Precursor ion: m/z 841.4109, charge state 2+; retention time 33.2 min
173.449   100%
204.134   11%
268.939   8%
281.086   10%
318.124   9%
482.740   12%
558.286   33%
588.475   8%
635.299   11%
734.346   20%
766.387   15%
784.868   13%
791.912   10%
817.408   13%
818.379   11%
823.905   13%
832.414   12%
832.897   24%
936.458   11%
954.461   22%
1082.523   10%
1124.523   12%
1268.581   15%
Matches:
1. ITAQGEGAHASTPQEGK: confident
Chemical formula: C69H112N22O27; Calculated mass: 1680.8067 Da; Observed mass: 1680.807 Da
Interpreted peaks: 204.134 is y2+, 558.286 is y5+, 734.346 is y15++, 784.868 is y16++, 817.408 is y8+, 832.414 is precursor-H2O++, 832.897 is precursor-NH3++, 936.458 is b10+, 954.461 is y9+, 1082.523 is y11+, 1124.523 is b12+, 1268.581 is y13+

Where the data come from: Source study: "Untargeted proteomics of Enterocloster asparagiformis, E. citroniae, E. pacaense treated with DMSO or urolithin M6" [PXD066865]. Sample details: material: cell lysate; treatment: vehicle (DMSO); time: 4 h. The protein sample was treated with trypsin for digestion. Note that the instrument was Orbitrap Fusion.